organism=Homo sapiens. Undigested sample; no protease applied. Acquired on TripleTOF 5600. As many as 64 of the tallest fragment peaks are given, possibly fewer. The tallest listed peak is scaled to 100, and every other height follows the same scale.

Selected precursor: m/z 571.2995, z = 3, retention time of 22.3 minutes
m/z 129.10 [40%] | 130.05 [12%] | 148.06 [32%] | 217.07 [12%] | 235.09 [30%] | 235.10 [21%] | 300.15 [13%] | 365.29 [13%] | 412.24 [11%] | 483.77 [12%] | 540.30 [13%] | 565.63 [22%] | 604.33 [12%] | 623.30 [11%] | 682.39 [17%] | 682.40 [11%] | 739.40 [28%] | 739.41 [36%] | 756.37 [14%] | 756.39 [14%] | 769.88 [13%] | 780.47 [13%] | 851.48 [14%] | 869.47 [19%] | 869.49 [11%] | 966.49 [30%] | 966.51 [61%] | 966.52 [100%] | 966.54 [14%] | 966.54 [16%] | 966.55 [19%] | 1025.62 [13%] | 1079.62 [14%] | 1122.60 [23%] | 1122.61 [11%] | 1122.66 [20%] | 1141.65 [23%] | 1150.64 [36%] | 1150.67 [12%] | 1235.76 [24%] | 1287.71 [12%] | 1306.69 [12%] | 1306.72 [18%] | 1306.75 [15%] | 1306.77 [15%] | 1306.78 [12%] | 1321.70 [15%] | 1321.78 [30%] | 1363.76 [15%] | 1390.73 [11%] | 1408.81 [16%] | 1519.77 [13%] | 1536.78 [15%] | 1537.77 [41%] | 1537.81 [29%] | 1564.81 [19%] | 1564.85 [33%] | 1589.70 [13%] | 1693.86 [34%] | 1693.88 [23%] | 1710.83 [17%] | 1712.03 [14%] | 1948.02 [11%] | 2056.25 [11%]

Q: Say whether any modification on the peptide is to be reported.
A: No modification to report.

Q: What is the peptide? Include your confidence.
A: EYLVNHLPLAVNNDT, 0.95

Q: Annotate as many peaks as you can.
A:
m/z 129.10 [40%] [none] | 130.05 [12%] [none] | 148.06 [32%] [none] | 217.07 [12%] [y2-H2O] | 235.09 [30%] [y2] | 235.10 [21%] [none] | 300.15 [13%] [none] | 365.29 [13%] [none] | 412.24 [11%] [none] | 483.77 [12%] [b8 2+] | 540.30 [13%] [b9 2+] | 565.63 [22%] [prec-NH3 3+] | 604.33 [12%] [y11 2+] | 623.30 [11%] [none] | 682.39 [17%] [b12 2+] | 682.40 [11%] [none] | 739.40 [28%] [b13 2+] | 739.41 [36%] [none] | 756.37 [14%] [b6] | 756.39 [14%] [none] | 769.88 [13%] [none] | 780.47 [13%] [none] | 851.48 [14%] [b7-H2O] | 869.47 [19%] [b7] | 869.49 [11%] [none] | 966.49 [30%] [none] | 966.51 [61%] [b8] | 966.52 [100%] [none] | 966.54 [14%] [none] | 966.54 [16%] [none] | 966.55 [19%] [none] | 1025.62 [13%] [none] | 1079.62 [14%] [b9] | 1122.60 [23%] [none] | 1122.61 [11%] [none] | 1122.66 [20%] [a10] | 1141.65 [23%] [none] | 1150.64 [36%] [b10] | 1150.67 [12%] [none] | 1235.76 [24%] [none] | 1287.71 [12%] [none] | 1306.69 [12%] [y12] | 1306.72 [18%] [none] | 1306.75 [15%] [none] | 1306.77 [15%] [none] | 1306.78 [12%] [none] | 1321.70 [15%] [none] | 1321.78 [30%] [none] | 1363.76 [15%] [b12] | 1390.73 [11%] [none] | 1408.81 [16%] [none] | 1519.77 [13%] [none] | 1536.78 [15%] [none] | 1537.77 [41%] [none] | 1537.81 [29%] [none] | 1564.81 [19%] [y14-H2O] | 1564.85 [33%] [none] | 1589.70 [13%] [none] | 1693.86 [34%] [none] | 1693.88 [23%] [none] | 1710.83 [17%] [none] | 1712.03 [14%] [none] | 1948.02 [11%] [none] | 2056.25 [11%] [none]

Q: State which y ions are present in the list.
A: y2, y11 and y12.